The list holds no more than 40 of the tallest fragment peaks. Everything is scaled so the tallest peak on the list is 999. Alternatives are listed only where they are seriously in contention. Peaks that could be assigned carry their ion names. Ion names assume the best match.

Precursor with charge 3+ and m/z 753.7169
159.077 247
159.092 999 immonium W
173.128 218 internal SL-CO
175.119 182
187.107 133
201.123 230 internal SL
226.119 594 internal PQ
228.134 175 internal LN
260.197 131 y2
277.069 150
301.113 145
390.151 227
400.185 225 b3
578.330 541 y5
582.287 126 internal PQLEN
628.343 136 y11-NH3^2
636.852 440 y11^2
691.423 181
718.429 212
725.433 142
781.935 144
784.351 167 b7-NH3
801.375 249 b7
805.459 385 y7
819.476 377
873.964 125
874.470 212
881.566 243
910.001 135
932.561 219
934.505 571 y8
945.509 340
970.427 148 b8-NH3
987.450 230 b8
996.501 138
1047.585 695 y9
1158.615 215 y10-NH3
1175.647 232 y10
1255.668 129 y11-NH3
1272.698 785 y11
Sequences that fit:
* (+57.02)-VNESSLNWPQLENIGNFIK 0.40
* VNE(+57.02)SSLNWPQLENIGNFIK 0.35
* none of these 0.25
Observed mass: 2258.129 Da

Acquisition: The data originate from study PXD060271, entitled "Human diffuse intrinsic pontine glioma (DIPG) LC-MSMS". Sample origin: Homo sapiens. Conditions of this sample: material: cells; extract: anti-Flag immunoprecipitation. Cleavage enzyme: trypsin. Setup: Q Exactive HF, HCD.